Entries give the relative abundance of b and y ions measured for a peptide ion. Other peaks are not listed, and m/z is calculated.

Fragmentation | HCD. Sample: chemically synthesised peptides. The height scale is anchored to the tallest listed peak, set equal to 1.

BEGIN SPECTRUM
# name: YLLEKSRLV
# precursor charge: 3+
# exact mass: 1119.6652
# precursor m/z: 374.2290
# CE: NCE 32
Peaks
118.086,0.05 y1 / 231.170,0.03 y2 / 277.155,0.06 b2 / 301.703,0.09 y5++ / 366.224,0.06 y6++
387.271,0.08 y3 / 422.766,0.30 y7++ / 474.303,0.68 y4 / 479.308,0.14 y8++ / 602.398,0.86 y5
731.441,1.00 y6 / 844.525,0.17 y7
END SPECTRUM

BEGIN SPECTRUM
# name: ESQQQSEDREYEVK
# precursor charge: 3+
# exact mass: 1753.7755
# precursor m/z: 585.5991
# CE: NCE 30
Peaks
147.113,0.22 y1 / 217.082,0.04 b2 / 246.181,0.40 y2 / 345.140,0.02 b3 / 375.224,0.03 y3
412.219,0.07 y6++ / 469.733,0.18 y7++ / 473.199,0.01 b4 / 534.254,0.17 y8++ / 538.287,0.05 y4
577.770,1.00 y9++ / 641.799,0.71 y10++ / 667.330,0.02 y5 / 705.828,0.59 y11++ / 769.858,0.19 y12++
813.374,0.12 y13++ / 823.431,0.03 y6 / 938.458,0.02 y7 / 1154.532,0.04 y9 / 1380.566,0.01 b11
END SPECTRUM

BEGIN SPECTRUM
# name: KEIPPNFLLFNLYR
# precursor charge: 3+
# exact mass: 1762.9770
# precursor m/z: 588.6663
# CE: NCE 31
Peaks
175.119,0.08 y1 / 283.171,0.03 b5++ / 338.182,0.11 y2 / 340.192,0.05 b6++ / 356.692,0.02 y5++
371.229,0.18 b3 / 413.727,0.12 b7++ / 451.266,0.11 y3 / 468.282,0.10 b4 / 470.269,0.05 b8++
526.811,0.04 b9++ / 565.309,0.38 y4 / 679.377,0.59 b6 / 697.385,0.11 y11++ / 712.378,0.98 y5
825.462,1.00 y6 / 826.446,0.93 b7 / 938.546,0.20 y7 / 939.530,0.33 b8 / 1052.614,0.07 b9
1085.614,0.05 y8 / 1199.657,0.02 y9
END SPECTRUM

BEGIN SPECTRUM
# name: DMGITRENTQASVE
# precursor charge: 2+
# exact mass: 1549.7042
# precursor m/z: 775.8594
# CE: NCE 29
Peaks
148.060,1.00 y1 / 247.075,0.32 b2 / 247.129,0.98 y2 / 304.096,0.60 b3 / 334.161,0.11 y3
405.198,0.17 y4 / 417.180,0.22 b4 / 509.735,0.18 b9++ / 573.764,0.30 b10++ / 609.283,0.51 b11++
652.799,0.27 b12++ / 674.329,0.26 b6 / 748.347,0.11 y7 / 803.372,0.10 b7 / 917.415,0.29 b8
1018.462,0.37 b9 / 1134.539,0.17 y10 / 1146.521,0.45 b10 / 1217.558,0.45 b11 / 1304.590,0.40 b12
END SPECTRUM

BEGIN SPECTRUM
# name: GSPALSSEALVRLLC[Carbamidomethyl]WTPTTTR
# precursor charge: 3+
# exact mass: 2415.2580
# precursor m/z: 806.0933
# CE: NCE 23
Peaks
175.119,0.05 y1 / 313.151,0.12 b4 / 426.235,0.21 b5 / 513.267,0.07 b6 / 575.315,0.16 y5
584.820,0.05 b12++ / 600.299,0.02 b7 / 641.362,0.07 b13++ / 676.362,0.09 y6 / 697.904,0.05 b14++
702.874,0.16 y11++ / 752.409,0.21 y12++ / 777.919,0.12 b15++ / 808.951,0.12 y13++ / 844.469,0.19 y14++
862.442,0.12 y7 / 870.959,0.05 b16++ / 908.991,0.16 y15++ / 921.483,0.12 b17++ / 952.507,0.40 y16++
996.023,1.00 y17++ / 1012.531,0.05 b11 / 1022.472,0.14 y8 / 1052.565,0.42 y18++ / 1088.083,0.14 y19++
1135.556,0.05 y9 / 1136.609,0.09 y20++ / 1394.800,0.02 b14
END SPECTRUM

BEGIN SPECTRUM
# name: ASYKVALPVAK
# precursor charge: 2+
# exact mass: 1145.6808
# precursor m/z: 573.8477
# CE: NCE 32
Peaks
147.113,0.29 y1 / 159.076,0.07 b2 / 218.150,0.53 y2 / 317.218,0.05 y3 / 322.140,0.03 b3
367.216,0.03 b7++ / 413.281,0.26 y8++ / 414.271,0.86 y4 / 415.742,0.15 b8++ / 450.235,0.09 b4
494.813,0.19 y9++ / 527.355,0.20 y5 / 538.329,0.19 y10++ / 549.303,0.27 b5 / 598.392,0.71 y6
620.340,0.17 b6 / 697.461,1.00 y7 / 733.424,0.53 b7 / 825.556,0.32 y8 / 830.477,0.04 b8
929.545,0.13 b9 / 988.619,0.07 y9 / 1000.583,0.06 b10
END SPECTRUM

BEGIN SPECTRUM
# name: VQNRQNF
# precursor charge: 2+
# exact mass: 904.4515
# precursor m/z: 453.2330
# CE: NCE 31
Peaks
166.086,0.13 y1 / 228.134,0.20 b2 / 280.129,0.06 y2 / 498.278,0.07 b4 / 564.289,0.08 y4
626.337,0.08 b5 / 678.332,1.00 y5 / 740.380,0.14 b6 / 806.390,0.53 y6
END SPECTRUM